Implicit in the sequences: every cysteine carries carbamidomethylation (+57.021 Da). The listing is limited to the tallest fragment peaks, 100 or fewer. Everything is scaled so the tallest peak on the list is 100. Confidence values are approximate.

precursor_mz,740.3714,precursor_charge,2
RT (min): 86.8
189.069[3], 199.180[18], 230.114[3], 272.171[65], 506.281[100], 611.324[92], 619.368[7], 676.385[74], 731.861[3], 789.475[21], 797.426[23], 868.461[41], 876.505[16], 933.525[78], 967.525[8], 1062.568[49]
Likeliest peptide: MGTQEGSIGLPHPR
Confidence: 99%
Molecular formula: C62H102N20O20S
Theoretical neutral mass: 1478.7300 Da
Mass error: -1.2 ppm
Intensity explained: 70%
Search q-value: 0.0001
From protein: Bifunctional protein PutA (putA, Q88D80)
Protein positions: 589-602
Taxon: Pseudomonas putida
Precursor neutral mass: 1478.728 Da
Residues whose order the peaks leave open: M1-G2, T3-Q4, P11-H12, P13-R14
Fragment assignments: 189.069 b2 | 230.114 int TQ | 272.171 y2 | 506.281 y4 | 619.368 y5 | 676.385 y6 | 731.861 p-NH3++ | 789.475 y7 | 876.505 y8 | 933.525 y9 | 1062.568 y10
Likely also present: LIEGTVASVPPQGGR, 2+, precursor 740.91. Ions: 611.324 y6 | 797.426 y8 | 868.461 y9 | 967.525 y10

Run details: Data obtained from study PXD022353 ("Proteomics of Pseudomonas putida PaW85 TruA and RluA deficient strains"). The biological source of the sample is Pseudomonas putida KT2440. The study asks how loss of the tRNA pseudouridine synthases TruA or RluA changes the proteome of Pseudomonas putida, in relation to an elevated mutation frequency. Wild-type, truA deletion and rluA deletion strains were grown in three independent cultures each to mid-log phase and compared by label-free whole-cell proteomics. Sample conditions: strain: PaW85 (KT2440 isogenic); material: whole cells; genotype: wild type; medium: M9 glucose + casamino acids; time: mid-log phase. The digestion used trypsin. Acquired on LTQ Orbitrap XL.